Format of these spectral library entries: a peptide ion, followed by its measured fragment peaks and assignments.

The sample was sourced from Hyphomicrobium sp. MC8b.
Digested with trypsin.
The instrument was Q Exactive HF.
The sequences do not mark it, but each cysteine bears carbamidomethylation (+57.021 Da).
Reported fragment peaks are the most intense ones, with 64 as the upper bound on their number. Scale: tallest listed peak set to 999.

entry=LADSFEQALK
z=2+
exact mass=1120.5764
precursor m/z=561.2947
#m/z (Th) | Abund | assignment
84.045 | 54 | E-H2O immonium
84.081 | 136 | K-NH3 immonium
86.097 | 999 | L/I immonium
101.071 | 19 | Q immonium
102.055 | 42 | E immonium
110.071 | 62 | 
115.086 | 13 | 
120.081 | 119 | F immonium
129.066 | 12 | 
129.102 | 145 | y1-H2O
130.086 | 74 | y1-NH3
136.075 | 50 | 
147.113 | 114 | y1
157.133 | 405 | a2
159.076 | 35 | internal-AD-CO
159.091 | 37 | 
175.119 | 71 | 
185.128 | 156 | b2
187.072 | 21 | internal-AD
207.113 | 17 | internal-SF-CO
215.139 | 16 | 
223.108 | 23 | 
235.108 | 13 | internal-SF
256.094 | 18 | 
258.108 | 37 | internal-EQ
260.196 | 38 | y2
277.119 | 41 | internal-FE
300.155 | 19 | b3
305.091 | 18 | 
313.189 | 18 | 
331.232 | 73 | y3
332.125 | 15 | 
333.189 | 24 | 
405.174 | 15 | internal-FEQ
442.263 | 44 | y4-NH3
459.292 | 44 | y4
479.178 | 15 | internal-DSFE
500.250 | 16 | 
588.333 | 23 | y5
678.273 | 48 | 
735.402 | 17 | y6
822.433 | 60 | y7
937.463 | 106 | y8
1008.499 | 44 | y9
Est. probability: 99%